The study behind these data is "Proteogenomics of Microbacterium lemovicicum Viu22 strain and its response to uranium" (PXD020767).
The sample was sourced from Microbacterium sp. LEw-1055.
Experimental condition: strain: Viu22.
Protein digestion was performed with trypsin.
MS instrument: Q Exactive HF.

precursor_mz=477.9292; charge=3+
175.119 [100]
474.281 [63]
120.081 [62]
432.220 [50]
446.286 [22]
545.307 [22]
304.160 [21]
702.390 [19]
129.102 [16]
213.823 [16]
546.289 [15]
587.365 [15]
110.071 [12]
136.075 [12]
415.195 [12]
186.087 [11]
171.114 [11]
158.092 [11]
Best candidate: RLGFLDGQIQER [99%]
Elemental formula: C62H102N20O19
Calculated monoisotopic mass: 1430.7630 Da
Intensity explained: 86%
Cleavages seen: 7 of 11
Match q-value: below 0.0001
Measured neutral mass: 1430.766 Da
Order not shown by the fragments: R1-F4, G7-Q8
Assignments: 175.119 is y1; 474.281 is b4; 120.081 is F immonium; 432.220 is y3; 446.286 is a4; 545.307 is y4; 304.160 is y2; 702.390 is b6; 587.365 is b5; 415.195 is y3-NH3; 186.087 is internal-GQ; 171.114 is internal-LG; 158.092 is y1-NH3